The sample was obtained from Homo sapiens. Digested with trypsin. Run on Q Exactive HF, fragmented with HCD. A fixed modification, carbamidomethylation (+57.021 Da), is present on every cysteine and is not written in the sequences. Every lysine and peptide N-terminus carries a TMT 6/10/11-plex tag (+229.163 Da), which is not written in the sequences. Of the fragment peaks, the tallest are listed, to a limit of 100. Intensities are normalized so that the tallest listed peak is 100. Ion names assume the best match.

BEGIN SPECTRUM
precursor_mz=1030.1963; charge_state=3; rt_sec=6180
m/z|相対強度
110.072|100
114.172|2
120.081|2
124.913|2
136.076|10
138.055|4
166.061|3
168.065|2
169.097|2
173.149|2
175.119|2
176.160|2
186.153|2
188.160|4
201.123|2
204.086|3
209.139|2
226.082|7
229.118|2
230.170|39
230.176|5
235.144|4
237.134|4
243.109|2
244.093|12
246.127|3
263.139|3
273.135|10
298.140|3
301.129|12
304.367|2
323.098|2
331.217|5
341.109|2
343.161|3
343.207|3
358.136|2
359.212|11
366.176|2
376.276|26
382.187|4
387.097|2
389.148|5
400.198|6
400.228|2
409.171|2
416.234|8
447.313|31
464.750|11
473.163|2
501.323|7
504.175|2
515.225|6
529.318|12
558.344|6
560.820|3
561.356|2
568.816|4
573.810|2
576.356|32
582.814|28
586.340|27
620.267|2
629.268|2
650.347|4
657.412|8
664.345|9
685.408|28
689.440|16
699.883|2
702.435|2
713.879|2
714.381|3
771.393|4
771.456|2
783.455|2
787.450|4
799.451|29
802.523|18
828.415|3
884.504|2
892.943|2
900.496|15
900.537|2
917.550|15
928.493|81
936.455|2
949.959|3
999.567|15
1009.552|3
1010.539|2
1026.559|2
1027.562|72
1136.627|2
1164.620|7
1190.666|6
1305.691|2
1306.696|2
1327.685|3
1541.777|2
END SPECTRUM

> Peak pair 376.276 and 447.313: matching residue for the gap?
Between the peaks lies a gap of 71.037, matching alanine (A), for which the residue mass is 71.037.

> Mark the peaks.
y1 +K 376.276; y2 +A 447.313; y3 +E 576.356; y4 +I 689.440; y5 +L 802.523; y6 +D 917.550; y8 +CI 1190.666; y9 +D 1305.691; b1 +E 359.212; b2 +G 416.234; b3 +L 529.318; b4 +G 586.340; b5 +V 685.408; b6 +N 799.451; b7 +E 928.493; b8 +V 1027.562; b9 +H 1164.620; b9 2+ 582.814; b10 +Y 1327.685; b10 2+ 664.345; b11 2+ +V 713.879; b12 +D 1541.777; b12 2+ 771.393; b13 2+ +N 828.415; b15 2+ +QD 949.959; y3-H2O 558.344; b8-H2O 1009.552; b8-NH3 1010.539; b9-H2O 2+ 573.810; a1 331.217; a3 501.323; a5 657.412; a6 771.456; a7 900.496; a8 999.567; a9 1136.627; internal EV-CO 201.123; internal VH-CO 209.139; internal NE-H2O 226.082; internal EV 229.118; internal YV-CO 235.144; internal VH 237.134; internal NQ 243.109; internal NE 244.093; internal YV 263.139; internal HY-CO 273.135; internal HY 301.129; internal VNE 343.161; internal DNQ 358.136; internal EVH 366.176; internal DCI 389.148; internal VHY 400.198; internal DNQD 473.163; internal DCID 504.175; internal HYVD 515.225; H immonium 110.072; Y immonium 136.076; tag ion 230.170; b11 2+ isotope 714.381; y9 isotope 1306.696

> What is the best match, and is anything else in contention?
EGLGVNEVHYVDNQDCIDLIEAK
Assignment confidence: 0.99

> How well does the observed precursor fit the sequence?
The theoretical value, m/z 1030.1936, yields a relative error of +2.7 ppm.

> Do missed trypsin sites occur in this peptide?
No site was missed.

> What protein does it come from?
Unconventional myosin-VI (MYO6, Q9UM54), residues 499 to 521.

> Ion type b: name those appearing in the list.
b1, b2, b3, b4, b5, b6, b7, b8, b9, b10, b11, b12, b13 and b15.